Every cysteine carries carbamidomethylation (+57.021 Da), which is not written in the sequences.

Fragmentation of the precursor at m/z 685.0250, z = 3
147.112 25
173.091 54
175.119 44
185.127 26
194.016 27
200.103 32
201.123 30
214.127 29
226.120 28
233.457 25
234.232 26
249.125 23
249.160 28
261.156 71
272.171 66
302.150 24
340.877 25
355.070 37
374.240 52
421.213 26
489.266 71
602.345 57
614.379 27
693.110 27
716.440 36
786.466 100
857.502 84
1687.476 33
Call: ATFTYLEGNAQAALLDLNK
ID confidence: confident, 99%
Share of listed intensity explained: 57%
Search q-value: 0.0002
Neutral mass: 2052.053 Da
Order not fixed by the main ion series: A1-T2, F3-T4, Y5-Q11, A13-L14
Assigned peaks:
| m/z | ion |
|---|---|
| 147.112 | y1 |
| 173.091 | b2 |
| 185.127 | AL internal |
| 200.103 | AQ internal |
| 249.125 | TF internal |
| 261.156 | y2 |
| 302.150 | b3-18 |
| 374.240 | y3 |
| 421.213 | b4 |
| 489.266 | y4 |
| 602.345 | y5 |
| 786.466 | y7 |
| 857.502 | y8 |

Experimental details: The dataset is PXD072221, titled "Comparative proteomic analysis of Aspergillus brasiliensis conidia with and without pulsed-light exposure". Derived from Aspergillus brasiliensis CBS 101740. Recorded for this sample: strain: CBS 101740; material: conidia; treatment: pulsed light; dose: 1.24 J/cm2. Proteins were subjected to digestion with trypsin. Tandem mass spectra were obtained on Q Exactive HF.